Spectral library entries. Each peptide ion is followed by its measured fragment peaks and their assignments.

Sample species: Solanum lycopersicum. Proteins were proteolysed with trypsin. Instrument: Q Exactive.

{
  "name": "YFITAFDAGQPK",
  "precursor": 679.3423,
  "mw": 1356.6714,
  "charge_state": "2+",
  "mz": [110.072, 115.087, 120.081, 129.103, 130.086, 136.076, 145.098, 147.102, 147.113, 157.134, 173.092, 175.119, 183.113, 183.149, 185.129, 187.144, 197.130, 201.124, 211.144, 215.139, 226.119, 226.155, 244.166, 256.166, 283.144, 311.139, 337.187, 372.224, 429.248, 485.307, 500.285, 519.225, 522.254, 566.277, 615.310, 762.379, 833.418, 836.398, 934.464, 1047.544],
  "RelativeIntensity": [41, 6, 63, 38, 6, 97, 6, 9, 22, 98, 6, 22, 7, 8, 40, 7, 7, 18, 6, 23, 24, 7, 40, 6, 100, 70, 6, 47, 17, 7, 19, 6, 7, 7, 8, 26, 27, 6, 73, 25],
  "label": ["", "", "immonium F", "y1-H2O", "y1-NH3", "immonium Y", "int(TA-CO)", "", "y1", "", "int(TA)", "", "", "", "", "int(IT-CO)", "int(IT-H2O)", "", "", "int(IT)", "int(QP)", "y2-H2O", "y2", "", "a2", "b2", "", "y3", "y4", "", "y5", "", "", "", "y6", "y7", "y8", "", "y9", "y10"]
}
Confidence: 99%

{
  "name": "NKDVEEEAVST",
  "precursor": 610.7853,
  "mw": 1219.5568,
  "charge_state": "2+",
  "mz": [120.066, 129.102, 147.113, 149.045, 167.056, 171.076, 172.108, 175.119, 182.094, 187.108, 189.087, 201.124, 207.097, 221.085, 226.119, 229.119, 239.096, 285.010, 299.061, 355.070, 358.170, 373.083, 390.211, 415.038, 418.997, 457.240, 578.271, 586.281, 601.786, 602.296, 673.270, 715.322, 740.307, 821.360, 844.363, 897.397, 915.405, 1021.472],
  "RelativeIntensity": [15, 13, 3, 2, 10, 20, 4, 4, 2, 3, 31, 13, 25, 4, 3, 5, 33, 20, 28, 100, 9, 5, 3, 5, 9, 4, 11, 3, 6, 3, 3, 4, 3, 15, 12, 3, 26, 12],
  "label": ["y1", "", "", "", "", "", "", "", "", "", "y2-H2O", "", "y2", "", "b2-NH3", "", "", "", "", "", "b3", "", "", "", "", "b4", "", "b5", "p-H2O^2", "", "", "b6", "", "", "b7", "b8-H2O", "b8", ""]
}
Confidence: 99%

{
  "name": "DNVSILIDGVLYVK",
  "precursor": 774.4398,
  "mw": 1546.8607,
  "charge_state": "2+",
  "mz": [110.071, 120.081, 129.102, 130.086, 136.076, 147.113, 169.096, 173.128, 175.118, 187.108, 199.180, 202.083, 212.068, 213.051, 225.604, 230.077, 329.146, 381.142, 385.209, 398.166, 409.247, 416.181, 511.252, 522.329, 548.273, 678.417, 793.450, 906.531, 1019.606, 1020.629, 1219.738, 1220.734],
  "RelativeIntensity": [7, 9, 6, 5, 9, 16, 7, 6, 5, 7, 5, 7, 5, 5, 7, 100, 17, 16, 9, 36, 8, 8, 7, 8, 7, 8, 17, 24, 30, 17, 18, 19],
  "label": ["", "", "y1-H2O", "y1-NH3", "immonium Y", "y1", "int(VS-H2O)", "", "", "int(VS)", "", "a2", "b2-H2O", "b2-NH3", "", "b2", "b3", "", "int(IDGV)", "b4-H2O", "y3", "b4", "b5-H2O", "y4", "", "y6", "y7", "y8", "y9", "", "y11", "y11 isotope"]
}
Confidence: 99%

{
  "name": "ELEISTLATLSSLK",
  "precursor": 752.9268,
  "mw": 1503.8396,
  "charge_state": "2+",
  "mz": [120.081, 129.102, 130.050, 136.076, 147.113, 157.133, 175.119, 185.129, 197.129, 201.122, 215.139, 225.123, 225.461, 230.096, 243.134, 284.161, 326.170, 347.227, 354.166, 372.177, 395.195, 414.742, 434.261, 439.255, 467.252, 474.259, 547.344, 554.281, 555.317, 648.397, 719.427, 814.483, 828.486, 832.511, 933.560, 984.570, 1002.586, 1020.592, 1133.674, 1262.725],
  "RelativeIntensity": [22, 11, 4, 16, 11, 5, 4, 6, 48, 11, 87, 37, 6, 4, 55, 4, 4, 6, 30, 44, 5, 6, 22, 6, 6, 7, 7, 5, 4, 23, 43, 5, 22, 25, 30, 5, 7, 100, 39, 23],
  "label": ["", "y1-H2O", "", "", "y1", "int(LA-CO)", "", "int(LA)", "", "int(IS)", "a2", "b2-H2O", "", "", "b2", "", "", "y3", "b3-H2O", "b3", "", "", "y4", "", "b4-H2O", "", "y5", "b5-H2O", "", "y6", "y7", "", "", "y8", "y9", "", "y10-H2O", "y10", "y11", "y12"]
}
Confidence: 99%